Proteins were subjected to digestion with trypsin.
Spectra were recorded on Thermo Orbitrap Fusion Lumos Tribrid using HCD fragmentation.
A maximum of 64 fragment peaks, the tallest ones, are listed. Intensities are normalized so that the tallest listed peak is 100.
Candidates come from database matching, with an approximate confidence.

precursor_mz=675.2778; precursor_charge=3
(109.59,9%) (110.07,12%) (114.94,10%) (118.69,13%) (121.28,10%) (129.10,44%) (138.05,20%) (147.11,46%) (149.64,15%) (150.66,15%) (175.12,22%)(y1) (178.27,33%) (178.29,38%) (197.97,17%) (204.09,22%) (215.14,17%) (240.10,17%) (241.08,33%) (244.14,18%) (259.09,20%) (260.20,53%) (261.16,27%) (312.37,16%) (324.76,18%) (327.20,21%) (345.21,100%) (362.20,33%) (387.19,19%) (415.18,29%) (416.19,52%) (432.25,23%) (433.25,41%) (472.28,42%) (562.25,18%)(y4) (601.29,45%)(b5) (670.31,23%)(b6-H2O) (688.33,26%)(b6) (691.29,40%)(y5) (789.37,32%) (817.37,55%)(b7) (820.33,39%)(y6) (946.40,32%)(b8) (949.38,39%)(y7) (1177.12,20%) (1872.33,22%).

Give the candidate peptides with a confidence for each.
RVTEDSEEEEEEEEER (confidence 0.99)

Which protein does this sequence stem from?
Fibulin-2 (FBLN2, P98095), residues 272 to 287.

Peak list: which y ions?
y1, y4, y5, y6 and y7.

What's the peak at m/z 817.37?
m/z 817.37 = b7; the first 7 residues (RVTEDSE), charge 1+.